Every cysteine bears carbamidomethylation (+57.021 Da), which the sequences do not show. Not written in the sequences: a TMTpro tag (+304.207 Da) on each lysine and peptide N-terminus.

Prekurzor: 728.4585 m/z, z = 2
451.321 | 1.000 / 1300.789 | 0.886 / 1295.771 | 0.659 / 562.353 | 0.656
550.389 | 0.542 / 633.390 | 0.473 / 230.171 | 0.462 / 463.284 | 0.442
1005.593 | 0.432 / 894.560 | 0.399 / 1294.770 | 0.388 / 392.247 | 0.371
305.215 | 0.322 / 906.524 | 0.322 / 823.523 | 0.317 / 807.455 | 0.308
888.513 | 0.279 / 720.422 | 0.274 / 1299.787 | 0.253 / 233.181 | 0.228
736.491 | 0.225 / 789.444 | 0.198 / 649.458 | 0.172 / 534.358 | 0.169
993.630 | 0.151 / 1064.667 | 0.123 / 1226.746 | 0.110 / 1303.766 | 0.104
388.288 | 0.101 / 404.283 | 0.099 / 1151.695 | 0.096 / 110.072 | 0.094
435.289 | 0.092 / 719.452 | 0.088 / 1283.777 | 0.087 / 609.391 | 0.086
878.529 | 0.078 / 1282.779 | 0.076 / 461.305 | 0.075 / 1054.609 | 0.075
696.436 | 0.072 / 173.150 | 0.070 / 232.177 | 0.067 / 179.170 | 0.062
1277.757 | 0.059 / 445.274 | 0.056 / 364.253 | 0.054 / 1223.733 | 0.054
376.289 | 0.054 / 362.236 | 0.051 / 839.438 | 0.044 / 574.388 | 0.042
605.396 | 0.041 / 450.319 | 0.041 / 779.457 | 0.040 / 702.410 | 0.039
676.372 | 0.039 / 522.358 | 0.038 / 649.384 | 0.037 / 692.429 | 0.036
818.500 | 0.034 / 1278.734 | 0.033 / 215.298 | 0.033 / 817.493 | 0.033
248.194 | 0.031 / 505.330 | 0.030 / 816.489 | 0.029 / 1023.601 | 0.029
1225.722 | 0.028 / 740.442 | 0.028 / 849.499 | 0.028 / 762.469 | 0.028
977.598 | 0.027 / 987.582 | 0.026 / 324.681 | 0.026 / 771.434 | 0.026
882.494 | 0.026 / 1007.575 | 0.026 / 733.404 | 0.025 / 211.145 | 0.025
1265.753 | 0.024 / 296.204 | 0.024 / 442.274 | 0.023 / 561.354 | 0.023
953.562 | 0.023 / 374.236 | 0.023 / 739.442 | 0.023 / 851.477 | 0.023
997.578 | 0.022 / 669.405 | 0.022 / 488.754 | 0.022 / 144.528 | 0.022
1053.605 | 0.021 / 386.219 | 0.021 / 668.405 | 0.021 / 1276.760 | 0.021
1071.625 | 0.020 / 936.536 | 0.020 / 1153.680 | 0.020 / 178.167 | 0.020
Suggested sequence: SAVASSVVK
Confidence: almost certain
Modified residues: only the fixed ones; Elemental formula: C52[13C]14H116N12[15N]4O19; Monoisotopic mass: 1454.8954 Da; Precursor error: +4.9 ppm; Intensity explained: 58%; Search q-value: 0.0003; Measured neutral mass: 1454.902 Da; Order taken from the database: none
Fragment matches:
y1: 451.321
b3: 562.353
y2: 550.389
b4: 633.390
b2: 463.284
b8: 1005.593
y6: 894.560
b1: 392.247
intact tag: 305.215
b7: 906.524
y5: 823.523
b6: 807.455
b7-H2O: 888.513
b5: 720.422
y4: 736.491
b6-H2O: 789.444
y3: 649.458
a3: 534.358
y7: 993.630
y8: 1064.667
a2: 435.289
prec-H2O^2+: 719.452
a7: 878.529
b2-H2O: 445.274
a1: 364.253
a4: 605.396
a6: 779.457
b5-H2O: 702.410
a5: 692.429
a8: 977.598
b8-H2O: 987.582
Probably co-isolated: VTGSLSSAK [z=2] - b2 505.330, y2 522.358, y3 609.391, b4 649.384, b5 762.469, b6 849.499, b7 936.536, y7 953.562, b8 1007.575, y8 1054.609

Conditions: This one is from Homo sapiens. Sample conditions: material: cells; health: childhood B cell precursor acute lymphoblastic leukemia; extract: soluble protein after heat treatment; fraction: 57. Proteins were cut into peptides with trypsin. Acquired on Q Exactive HF with HCD.